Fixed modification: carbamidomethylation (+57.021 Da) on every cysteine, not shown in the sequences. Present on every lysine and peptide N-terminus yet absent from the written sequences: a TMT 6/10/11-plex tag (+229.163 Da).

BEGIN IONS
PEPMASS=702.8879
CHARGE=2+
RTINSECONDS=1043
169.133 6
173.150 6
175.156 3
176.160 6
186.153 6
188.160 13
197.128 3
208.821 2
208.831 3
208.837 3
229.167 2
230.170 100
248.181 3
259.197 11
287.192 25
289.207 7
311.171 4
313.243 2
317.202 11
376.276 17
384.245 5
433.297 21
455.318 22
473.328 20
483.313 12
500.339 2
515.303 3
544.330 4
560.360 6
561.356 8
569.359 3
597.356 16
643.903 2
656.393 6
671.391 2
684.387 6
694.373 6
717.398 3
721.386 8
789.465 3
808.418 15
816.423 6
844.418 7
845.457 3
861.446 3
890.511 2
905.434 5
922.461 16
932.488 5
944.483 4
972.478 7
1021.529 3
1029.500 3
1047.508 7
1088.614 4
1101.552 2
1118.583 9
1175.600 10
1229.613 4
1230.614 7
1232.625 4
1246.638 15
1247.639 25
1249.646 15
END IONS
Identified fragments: intact tag = 230.17; b1 = 287.19; a3 = 455.32; y2 = 433.30; y1 = 376.28; y6 = 922.46; b4 = 597.36; y5 = 808.42; b3 = 483.31; a1 = 259.20; y8 = 1118.58; y3 = 561.36; y4 = 721.39; b7 = 972.48; b6 = 844.42; a6 = 816.42; b5 = 684.39; a5 = 656.39; parent-NH3++ = 694.37; b2 = 384.25; y6-NH3 = 905.43; internal-PVN = 311.17; y3-NH3 = 544.33; a7 = 944.48; b8 = 1029.50; a4 = 569.36; y7 = 1021.53; y8-NH3 = 1101.55
Peptide call: GPVNSCQGK
Confidence: 99%
Modified residues: only the fixed ones
Chemical formula: C53[13C]8H103N15[15N]2O18S
Monoisotopic mass: 1403.7597 Da
Precursor error: +1.1 ppm
Explained intensity: 61%
Bond coverage: 8 of 8
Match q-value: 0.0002
Source protein: Structural maintenance of chromosomes flexible hinge domain-containing protein 1 (SMCHD1, A6NHR9)
Residues: 892-900
Protein's organism: Homo sapiens
Neutral mass: 1403.761 Da
Order not shown by the fragments: none

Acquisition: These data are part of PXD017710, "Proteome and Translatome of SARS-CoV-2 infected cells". In terms of species, the sample is from Homo sapiens. Sample conditions: run type: fraction series; material: cells; fraction: 5. The proteins underwent trypsin digestion. Instrument: Q Exactive HF (fragmentation by HCD).